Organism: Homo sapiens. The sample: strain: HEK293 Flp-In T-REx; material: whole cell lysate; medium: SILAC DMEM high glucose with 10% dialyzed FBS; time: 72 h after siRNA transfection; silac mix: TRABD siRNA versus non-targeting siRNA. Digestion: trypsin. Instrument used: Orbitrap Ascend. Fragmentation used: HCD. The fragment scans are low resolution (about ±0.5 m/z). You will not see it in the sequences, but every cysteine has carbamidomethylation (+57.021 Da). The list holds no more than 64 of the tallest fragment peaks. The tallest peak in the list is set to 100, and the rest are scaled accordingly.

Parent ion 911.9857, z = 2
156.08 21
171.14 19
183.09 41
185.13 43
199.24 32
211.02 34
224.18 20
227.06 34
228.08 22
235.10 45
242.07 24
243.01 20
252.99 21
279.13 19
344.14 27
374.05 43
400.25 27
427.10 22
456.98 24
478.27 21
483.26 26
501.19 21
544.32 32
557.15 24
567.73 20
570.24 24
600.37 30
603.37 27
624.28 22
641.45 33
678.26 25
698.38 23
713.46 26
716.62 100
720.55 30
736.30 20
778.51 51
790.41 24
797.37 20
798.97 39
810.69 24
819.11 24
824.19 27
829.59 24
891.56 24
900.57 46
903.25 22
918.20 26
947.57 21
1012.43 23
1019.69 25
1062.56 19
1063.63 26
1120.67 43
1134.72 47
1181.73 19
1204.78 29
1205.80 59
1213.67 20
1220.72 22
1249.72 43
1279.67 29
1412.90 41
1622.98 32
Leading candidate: LLYDLADQLHAAVGASR[Label:13C(6)15N(4)]
How sure: 0.99
Other possibilities: none found
Modifications: a heavy SILAC label on R17
Formula: C74[13C]6H129N19[15N]4O25
Mass error: -2.4 ppm
Share of listed intensity explained: 28%
Cleavages seen: 10 of 16
From protein: Electron transfer flavoprotein subunit alpha, mitochondrial (ETFA, P13804)
Order not shown by the fragments: Y3-L5, A12-V13, G14-S16
Fragment ions: y1 at 185.13, a2 at 199.24, b2 at 227.06, y4 at 400.25, y11²⁺ at 567.73, y6 at 570.24, b5-H2O at 600.37, y12²⁺ at 603.37, y7 at 641.45, y8 at 778.51, y15²⁺ at 798.97, y9 at 891.56, precursor-H2O²⁺ at 903.25, y10 at 1019.69, y11 at 1134.72, y12 at 1205.80